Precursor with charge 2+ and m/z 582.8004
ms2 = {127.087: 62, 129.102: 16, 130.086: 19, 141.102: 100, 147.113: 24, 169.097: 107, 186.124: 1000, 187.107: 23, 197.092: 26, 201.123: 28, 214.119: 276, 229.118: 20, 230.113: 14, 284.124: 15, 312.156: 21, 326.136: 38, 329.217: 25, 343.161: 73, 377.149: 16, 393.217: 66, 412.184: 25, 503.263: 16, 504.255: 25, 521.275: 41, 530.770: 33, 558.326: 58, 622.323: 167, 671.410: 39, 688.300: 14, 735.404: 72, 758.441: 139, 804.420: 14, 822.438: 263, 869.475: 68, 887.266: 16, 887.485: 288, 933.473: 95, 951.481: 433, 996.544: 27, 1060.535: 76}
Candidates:
1. NVESLTQM(ox)VK, probability 99%
Backbone bonds with an ion: 7 of 9
Measured neutral mass: 1163.586 Da
Order not fixed by the main ion series: N1-V2, M8-V9
Fragment annotation:
147.113: y_1
393.217: y_3
521.275: y_4
622.323: y_5
735.404: y_6
822.438: y_7
951.481: y_8
214.119: b_2
343.161: b_3
129.102: y_1-H2O
130.086: y_1-NH3
329.217: y_3-CH4SO
503.263: y_4-H2O
558.326: y_5-CH4SO
671.410: y_6-CH4SO
758.441: y_7-CH4SO
887.485: y_8-CH4SO
933.473: y_8-H2O
197.092: b_2-NH3
326.136: b_3-NH3
412.184: b_4-H2O
186.124: a_2
201.123: int. SL
229.118: int. VE
230.113: int. TQ
377.149: int. TQM(ox)

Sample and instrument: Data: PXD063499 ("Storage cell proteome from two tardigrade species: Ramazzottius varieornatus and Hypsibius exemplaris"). Species listed for the study: Ramazzottius varieornatus and Hypsibius exemplaris. Sample details: material: storage cells; treatment: starved 48 h. The peptides come from proteins digested with trypsin. Spectra were acquired by HCD fragmentation; the instrument was Orbitrap Exploris 480.